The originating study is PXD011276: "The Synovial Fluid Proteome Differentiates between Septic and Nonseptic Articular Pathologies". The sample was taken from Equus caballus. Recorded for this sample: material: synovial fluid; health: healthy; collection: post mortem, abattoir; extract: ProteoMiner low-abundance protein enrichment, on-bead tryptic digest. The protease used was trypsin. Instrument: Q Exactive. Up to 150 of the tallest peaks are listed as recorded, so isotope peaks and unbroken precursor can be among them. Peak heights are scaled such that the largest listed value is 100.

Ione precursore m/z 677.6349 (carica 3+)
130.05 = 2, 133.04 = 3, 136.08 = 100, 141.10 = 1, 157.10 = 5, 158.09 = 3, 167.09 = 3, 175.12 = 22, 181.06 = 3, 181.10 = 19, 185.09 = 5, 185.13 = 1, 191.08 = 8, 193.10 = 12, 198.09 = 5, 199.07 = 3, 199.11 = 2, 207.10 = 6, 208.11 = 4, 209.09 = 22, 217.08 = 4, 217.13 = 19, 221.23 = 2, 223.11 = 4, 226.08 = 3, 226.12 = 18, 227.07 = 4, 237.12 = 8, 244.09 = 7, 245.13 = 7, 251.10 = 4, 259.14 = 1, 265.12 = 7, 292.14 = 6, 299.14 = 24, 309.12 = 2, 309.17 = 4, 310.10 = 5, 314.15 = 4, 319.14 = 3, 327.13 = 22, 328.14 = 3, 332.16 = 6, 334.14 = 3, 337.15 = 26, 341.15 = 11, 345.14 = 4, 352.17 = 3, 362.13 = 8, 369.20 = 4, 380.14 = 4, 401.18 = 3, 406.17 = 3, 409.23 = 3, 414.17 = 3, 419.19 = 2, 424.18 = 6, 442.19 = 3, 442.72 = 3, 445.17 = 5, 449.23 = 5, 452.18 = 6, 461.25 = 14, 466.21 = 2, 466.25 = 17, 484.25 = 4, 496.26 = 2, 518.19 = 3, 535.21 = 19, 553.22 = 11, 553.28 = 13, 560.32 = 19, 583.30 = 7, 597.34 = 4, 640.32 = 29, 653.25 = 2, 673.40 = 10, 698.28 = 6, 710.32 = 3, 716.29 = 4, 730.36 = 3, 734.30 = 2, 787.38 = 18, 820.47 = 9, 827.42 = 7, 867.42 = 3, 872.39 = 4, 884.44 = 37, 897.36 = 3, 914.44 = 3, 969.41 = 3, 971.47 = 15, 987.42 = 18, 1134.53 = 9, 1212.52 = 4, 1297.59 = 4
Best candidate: EPQDTYYYSPFSSPH[Carbamidomethyl]R
Confidence in the match: good
Molecular formula: C92H123N23O30; Calculated mass: 2029.8806 Da; Explained intensity: 69%; Bond coverage: 10 of 15; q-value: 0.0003; Source protein: Clusterin (CLU, Q29482); Protein positions: 198-213; Species: Equus caballus; Precursor neutral mass: 2029.883 Da
Annotation: immonium Y = 136.08, internal SP-28 = 157.10, y1-17 = 158.09, y1 = 175.12, internal SP = 185.09, internal DT-18 = 199.07, a2 = 199.11, b2-18 = 209.09, internal DT = 217.08, internal PF-28 = 217.13, internal YS-28 = 223.11, internal PQ = 226.12, internal TY-28 = 237.12, internal QD = 244.09, internal PF = 245.13, internal YS = 251.10, internal TY = 265.12, internal PH[Carbamidomethyl] = 292.14, internal YY-28 = 299.14, internal SPF-18 = 314.15, internal YY = 327.13, internal YY+i = 328.14, internal SPF = 332.16, b3-18 = 337.15, internal PQD = 341.15, internal QDT = 345.14, y2-17 = 352.17, internal DTY-18 = 362.13, y2 = 369.20, internal DTY = 380.14, internal YYS = 414.17, internal SPFS = 419.19, internal PQDT = 442.19, y7^2 = 442.72, y3-17 = 449.23, b4-18 = 452.18, internal SSPH[Carbamidomethyl] = 466.21, y3 = 466.25, b5-18 = 553.22, y4 = 553.28, y5 = 640.32, internal PFSSPH[Carbamidomethyl] = 710.32, b6-18 = 716.29, b6 = 734.30, y6 = 787.38, y7-17 = 867.42, y7 = 884.44, b7 = 897.36, y8 = 971.47, y9 = 1134.53, y10 = 1297.59